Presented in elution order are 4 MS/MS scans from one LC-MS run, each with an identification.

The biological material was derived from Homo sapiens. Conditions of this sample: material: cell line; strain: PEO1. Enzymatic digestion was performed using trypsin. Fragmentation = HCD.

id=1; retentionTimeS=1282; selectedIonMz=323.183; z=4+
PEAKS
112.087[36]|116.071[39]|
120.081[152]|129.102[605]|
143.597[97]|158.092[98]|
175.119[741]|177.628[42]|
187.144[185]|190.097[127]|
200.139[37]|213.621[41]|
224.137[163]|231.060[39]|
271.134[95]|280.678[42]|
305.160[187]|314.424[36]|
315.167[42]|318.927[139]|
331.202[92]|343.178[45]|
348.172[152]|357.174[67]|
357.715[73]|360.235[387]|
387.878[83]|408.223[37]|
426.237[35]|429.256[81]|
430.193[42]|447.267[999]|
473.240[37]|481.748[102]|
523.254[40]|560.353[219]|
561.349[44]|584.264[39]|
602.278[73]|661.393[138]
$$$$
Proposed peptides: {"KAKDDATLSGKR": "99%"}
Modifications: none
Theoretical neutral mass: 1288.7099 Da
Matched intensity: 69%
Bond coverage: 8 of 11
Taxon: Homo sapiens
Labelled peaks: imm. R-NH3 at 112.087, y_2-NH3++ at 143.597, y_1-NH3 at 158.092, y_1 at 175.119, b_2 at 200.139, b_4-NH3++ at 213.621, y_4++ at 224.137, int. DD at 231.060, b_5-NH3++ at 271.134, y_5++ at 280.678, b_6++ at 315.167, prec-NH3++++ at 318.927, y_6++ at 331.202, b_7-NH3++ at 357.174, y_7-H2O++ at 357.715, y_3 at 360.235, y_11+++ at 387.878, b_4-NH3 at 426.237, y_4-H2O at 429.256, int. AKDD at 430.193, y_4 at 447.267, y_9-NH3++ at 473.240, y_9++ at 481.748, y_5 at 560.353, y_6 at 661.393

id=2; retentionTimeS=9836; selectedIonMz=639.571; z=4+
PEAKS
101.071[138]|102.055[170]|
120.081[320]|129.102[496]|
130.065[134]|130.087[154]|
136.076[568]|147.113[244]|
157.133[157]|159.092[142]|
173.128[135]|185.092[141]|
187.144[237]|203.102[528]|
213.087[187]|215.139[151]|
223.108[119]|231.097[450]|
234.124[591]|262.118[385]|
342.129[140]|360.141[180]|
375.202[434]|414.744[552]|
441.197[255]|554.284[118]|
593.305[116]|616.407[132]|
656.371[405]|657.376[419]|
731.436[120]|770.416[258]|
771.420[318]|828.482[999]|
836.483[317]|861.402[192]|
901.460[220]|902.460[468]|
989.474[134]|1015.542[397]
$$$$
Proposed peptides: {"TEEWYGTQYKQEAIPDEVIKK": "90%"}
Modifications: none
Theoretical neutral mass: 2554.2591 Da
Matched intensity: 48%
Bond coverage: 6 of 20
Taxon: Homo sapiens
Labelled peaks: imm. Q at 101.071, imm. E at 102.055, y_1-H2O at 129.102, y_1-NH3 at 130.087, imm. Y at 136.076, y_1 at 147.113, imm. W at 159.092, a_2 at 203.102, b_2-H2O at 213.087, b_2 at 231.097, b_3-H2O at 342.129, b_3 at 360.141, y_7++ at 414.744, int. PDEV at 441.197, int. PDEVI at 554.284, y_5 at 616.407, y_6 at 731.436, y_7 at 828.482
Probably co-isolated: NFLMNPQNGLK, charge 2, m/z 638.33; its peaks: b_2 at 262.118, b_3 at 375.202, y_6 at 656.371, y_7 at 770.416, y_8 at 901.460

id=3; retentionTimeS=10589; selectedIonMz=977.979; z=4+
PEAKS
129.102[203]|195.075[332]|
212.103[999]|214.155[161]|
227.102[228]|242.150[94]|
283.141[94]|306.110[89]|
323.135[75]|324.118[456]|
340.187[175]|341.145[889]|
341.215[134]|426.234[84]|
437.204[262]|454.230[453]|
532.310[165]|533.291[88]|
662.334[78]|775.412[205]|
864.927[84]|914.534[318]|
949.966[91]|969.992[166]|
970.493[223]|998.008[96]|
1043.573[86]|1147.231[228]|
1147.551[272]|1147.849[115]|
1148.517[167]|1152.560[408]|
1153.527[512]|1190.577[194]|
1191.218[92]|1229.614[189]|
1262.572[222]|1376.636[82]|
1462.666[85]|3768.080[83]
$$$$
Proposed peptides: {"NPELPNAAQAQKEEQLKIDEAESLNDEELEEKEK": "90%"}
Modifications: none
Theoretical neutral mass: 3907.8811 Da
Matched intensity: 64%
Bond coverage: 9 of 33
Taxon: Homo sapiens
Labelled peaks: y_1-H2O at 129.102, b_2-NH3 at 195.075, b_2 at 212.103, int. QL-CO at 214.155, int. PE at 227.102, int. QL at 242.150, int. PNA at 283.141, b_3-H2O at 323.135, b_3-NH3 at 324.118, int. PEL at 340.187, b_3 at 341.145, a_4 at 426.234, b_4-NH3 at 437.204, b_4 at 454.230, y_4 at 533.291, y_5 at 662.334, y_6 at 775.412, y_9 at 1148.517, y_30+++ at 1152.560, y_10 at 1262.572, y_12 at 1462.666

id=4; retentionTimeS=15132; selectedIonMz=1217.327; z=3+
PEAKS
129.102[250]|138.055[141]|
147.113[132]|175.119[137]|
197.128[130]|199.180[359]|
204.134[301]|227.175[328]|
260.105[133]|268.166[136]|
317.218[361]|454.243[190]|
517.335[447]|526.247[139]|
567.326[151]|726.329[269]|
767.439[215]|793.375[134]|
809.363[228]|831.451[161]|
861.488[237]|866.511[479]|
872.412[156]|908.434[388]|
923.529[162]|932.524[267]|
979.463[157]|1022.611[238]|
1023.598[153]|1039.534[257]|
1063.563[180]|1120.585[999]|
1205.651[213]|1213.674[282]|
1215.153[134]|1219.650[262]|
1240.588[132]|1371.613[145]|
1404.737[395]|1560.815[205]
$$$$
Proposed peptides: {"LIAPVAEEEATVPNNKITVVGVGQVGMAC[Carbamidomethyl]AISILGK at M+1": "90%"}
Modifications: carbamidomethylation on C29
Theoretical neutral mass: 3647.9630 Da
Matched intensity: 62%
Bond coverage: 13 of 35
Taxon: Homo sapiens
Labelled peaks: y_1-H2O at 129.102, y_1 at 147.113, int. PV at 197.128, a_2 at 199.180, y_2 at 204.134, b_2 at 227.175, int. GMA at 260.105, int. APV at 268.166, y_3 at 317.218, int. PNNK at 454.243, y_5 at 517.335, int. PVAEE at 526.247, int. PNNKI at 567.326, y_8 at 861.488, y_9 at 932.524, y_10 at 1063.563, y_11 at 1120.585, b_12-H2O at 1205.651, y_24++ at 1213.674, y_12 at 1219.650, y_14 at 1404.737, y_16 at 1560.815